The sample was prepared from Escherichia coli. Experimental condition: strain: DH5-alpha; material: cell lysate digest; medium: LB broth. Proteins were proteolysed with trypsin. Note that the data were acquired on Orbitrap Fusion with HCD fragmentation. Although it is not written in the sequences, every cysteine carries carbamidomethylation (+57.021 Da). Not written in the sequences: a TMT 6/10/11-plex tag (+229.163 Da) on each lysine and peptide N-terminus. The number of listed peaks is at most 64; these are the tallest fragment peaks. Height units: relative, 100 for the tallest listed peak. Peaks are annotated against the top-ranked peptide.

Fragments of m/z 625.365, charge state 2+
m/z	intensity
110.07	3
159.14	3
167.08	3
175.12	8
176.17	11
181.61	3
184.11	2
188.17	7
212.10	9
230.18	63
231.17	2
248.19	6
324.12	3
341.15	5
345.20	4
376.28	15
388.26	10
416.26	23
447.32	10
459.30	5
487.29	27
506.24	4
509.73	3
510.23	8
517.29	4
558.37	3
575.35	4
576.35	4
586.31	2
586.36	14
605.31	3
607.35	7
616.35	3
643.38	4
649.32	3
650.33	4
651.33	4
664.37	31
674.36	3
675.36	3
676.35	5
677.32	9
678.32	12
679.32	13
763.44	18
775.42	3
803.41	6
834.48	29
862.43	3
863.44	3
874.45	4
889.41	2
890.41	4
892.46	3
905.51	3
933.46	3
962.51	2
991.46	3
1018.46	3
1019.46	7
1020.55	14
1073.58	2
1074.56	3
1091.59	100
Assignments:
- 376.28: y1 +K
- 447.32: y2 +A
- 607.35: y3 +C
- 664.37: y4 +G
- 763.44: y5 +V
- 834.48: y6 +A
- 416.26: b1 +W
- 487.29: b2 +A
- 586.36: b3 +V
- 643.38: b4 +G
- 803.41: b5 +C
- 874.45: b6 +A
- 388.26: a1
- 459.30: a2
- 558.37: a3
- 775.42: a5
- 616.35: p-H2O^2+
Proposed sequence: WAVGCAK (high)
Formula: C51[13C]8H94N12[15N]2O13S
Share of listed intensity explained: 36%
Cleavages seen: 6 of 6
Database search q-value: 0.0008
Protein's organism: Escherichia coli
Order taken from the database: none